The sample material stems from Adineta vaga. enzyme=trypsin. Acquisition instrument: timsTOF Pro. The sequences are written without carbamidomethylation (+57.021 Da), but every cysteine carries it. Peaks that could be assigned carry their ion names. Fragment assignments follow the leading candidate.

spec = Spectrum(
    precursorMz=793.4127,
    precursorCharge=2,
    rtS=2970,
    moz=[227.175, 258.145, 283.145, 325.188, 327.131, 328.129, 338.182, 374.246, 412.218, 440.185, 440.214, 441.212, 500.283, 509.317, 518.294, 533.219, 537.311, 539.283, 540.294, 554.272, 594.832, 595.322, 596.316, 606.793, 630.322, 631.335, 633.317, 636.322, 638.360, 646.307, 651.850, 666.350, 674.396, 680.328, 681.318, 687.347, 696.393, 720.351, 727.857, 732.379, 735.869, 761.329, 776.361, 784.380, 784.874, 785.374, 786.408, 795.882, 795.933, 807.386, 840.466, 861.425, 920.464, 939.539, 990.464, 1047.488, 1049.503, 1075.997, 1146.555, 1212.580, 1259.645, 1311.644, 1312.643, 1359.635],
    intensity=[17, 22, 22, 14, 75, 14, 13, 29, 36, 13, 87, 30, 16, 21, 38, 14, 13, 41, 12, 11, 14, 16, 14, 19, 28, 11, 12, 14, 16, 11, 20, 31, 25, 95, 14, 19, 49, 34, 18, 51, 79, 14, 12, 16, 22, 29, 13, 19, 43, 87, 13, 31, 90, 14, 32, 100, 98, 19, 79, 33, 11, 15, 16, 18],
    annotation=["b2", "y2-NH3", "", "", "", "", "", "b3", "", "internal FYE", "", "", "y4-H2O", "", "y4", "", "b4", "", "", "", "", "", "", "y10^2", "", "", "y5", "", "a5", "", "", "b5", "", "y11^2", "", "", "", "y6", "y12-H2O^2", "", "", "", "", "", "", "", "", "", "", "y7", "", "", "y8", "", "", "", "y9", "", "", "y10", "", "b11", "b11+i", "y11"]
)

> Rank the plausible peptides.
#1 LLFYELSSDKDQK (0.99)

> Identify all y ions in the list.
y4, y5, y6, y7, y8, y9, y10 and y11.

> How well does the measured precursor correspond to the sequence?
Against the calculated m/z of 793.4090, the error is +4.6 ppm.

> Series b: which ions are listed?
b2, b3, b4, b5 and b11.

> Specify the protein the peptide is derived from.
non-specific serine/threonine protein kinase (EDS130_LOCUS19620, A0A814NLU8, Adineta ricciae), residues 985 to 997; the same sequence is also encoded elsewhere (other genes: 7).